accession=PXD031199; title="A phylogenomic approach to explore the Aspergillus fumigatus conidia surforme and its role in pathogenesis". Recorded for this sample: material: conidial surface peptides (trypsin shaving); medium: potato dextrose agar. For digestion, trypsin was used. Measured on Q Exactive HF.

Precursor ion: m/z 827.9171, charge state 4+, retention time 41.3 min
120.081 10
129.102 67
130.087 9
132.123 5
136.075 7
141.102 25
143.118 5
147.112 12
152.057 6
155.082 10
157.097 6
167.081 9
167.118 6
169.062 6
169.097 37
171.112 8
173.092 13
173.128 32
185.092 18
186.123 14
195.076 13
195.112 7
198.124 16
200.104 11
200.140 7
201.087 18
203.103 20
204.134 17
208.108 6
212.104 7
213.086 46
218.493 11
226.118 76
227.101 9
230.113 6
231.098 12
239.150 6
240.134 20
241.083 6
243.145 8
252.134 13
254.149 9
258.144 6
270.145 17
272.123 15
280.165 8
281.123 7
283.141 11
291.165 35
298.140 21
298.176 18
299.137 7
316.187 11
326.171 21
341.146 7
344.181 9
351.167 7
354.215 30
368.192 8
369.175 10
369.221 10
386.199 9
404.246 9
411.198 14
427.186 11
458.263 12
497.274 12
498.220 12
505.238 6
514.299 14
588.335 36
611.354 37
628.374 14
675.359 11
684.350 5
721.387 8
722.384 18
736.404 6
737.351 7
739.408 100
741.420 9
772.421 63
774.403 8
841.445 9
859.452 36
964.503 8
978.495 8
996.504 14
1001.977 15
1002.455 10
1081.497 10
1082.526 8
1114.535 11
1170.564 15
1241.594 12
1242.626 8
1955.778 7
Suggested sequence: [Acetyl]-TSIPQKSGLQPQGQSTSTQAASSHSPSPSLSGK (90%)
Modified residues: acetylation on the N-terminus | Elemental formula: C137H226N42O53 | Calculated monoisotopic mass: 3307.6280 Da | Backbone bonds with an ion: 14 of 32 | Neutral mass: 3307.639 Da | Order not fixed by the main ion series: T1-S2, P4-G8, L9-A20, P28-S29
Fragment ions:
129.102 y1-H2O
130.087 y1-NH3
147.112 y1
186.123 y2-H2O
203.103 a2
204.134 y2
212.104 internal AAS-H2O
213.086 b2-H2O
230.113 internal AAS
231.098 b2
240.134 internal SGL-H2O
258.144 internal SGL
272.123 internal SPS
280.165 internal SIP-H2O
283.141 internal PQG
291.165 y3
298.176 internal SIP
316.187 a3
326.171 b3-H2O
344.181 b3
354.215 internal PQK
369.175 internal SPSP
386.199 internal SGLQ
404.246 y4
411.198 internal QPQG
588.335 y6
611.354 internal PQKSGL
675.359 y7
772.421 y8
841.445 b8
859.452 y9
978.495 y10-H2O
996.504 y10
1170.564 y12
1241.594 y13